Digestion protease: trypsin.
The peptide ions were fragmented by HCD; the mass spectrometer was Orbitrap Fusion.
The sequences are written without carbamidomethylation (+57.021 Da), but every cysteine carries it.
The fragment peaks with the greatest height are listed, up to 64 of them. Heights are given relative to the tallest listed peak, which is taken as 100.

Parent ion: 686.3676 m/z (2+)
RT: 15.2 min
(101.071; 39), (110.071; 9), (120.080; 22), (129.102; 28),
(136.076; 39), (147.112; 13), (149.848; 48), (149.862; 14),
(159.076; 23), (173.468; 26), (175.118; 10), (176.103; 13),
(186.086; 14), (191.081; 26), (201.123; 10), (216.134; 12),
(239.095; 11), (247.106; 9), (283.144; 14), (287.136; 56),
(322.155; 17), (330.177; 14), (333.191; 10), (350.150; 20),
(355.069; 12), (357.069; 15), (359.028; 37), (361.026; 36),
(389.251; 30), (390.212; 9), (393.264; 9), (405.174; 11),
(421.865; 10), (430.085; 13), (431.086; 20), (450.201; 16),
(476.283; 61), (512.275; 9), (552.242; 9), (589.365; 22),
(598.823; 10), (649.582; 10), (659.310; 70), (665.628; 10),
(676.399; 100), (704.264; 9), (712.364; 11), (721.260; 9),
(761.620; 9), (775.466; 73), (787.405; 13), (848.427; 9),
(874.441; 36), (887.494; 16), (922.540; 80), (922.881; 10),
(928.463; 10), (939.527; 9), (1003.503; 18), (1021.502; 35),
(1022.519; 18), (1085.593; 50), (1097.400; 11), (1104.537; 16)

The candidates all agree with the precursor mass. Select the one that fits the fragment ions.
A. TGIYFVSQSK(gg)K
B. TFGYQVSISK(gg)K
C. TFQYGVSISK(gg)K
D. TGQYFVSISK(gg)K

The answer is D.

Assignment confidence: confident, 99%
Annotated peaks:
m/z 101.071: Imm-Q
m/z 120.080: Imm-F
m/z 129.102: y1-H2O
m/z 136.076: Imm-Y
m/z 147.112: y1
m/z 159.076: b2
m/z 186.086: int. GQ
m/z 201.123: int. SI
m/z 287.136: b3
m/z 330.177: int. SK(gg)
m/z 389.251: y2
m/z 450.201: b4
m/z 476.283: y3
m/z 589.365: y4
m/z 598.823: y9-NH3++
m/z 676.399: y5
m/z 775.466: y6
m/z 922.540: y7
m/z 1085.593: y8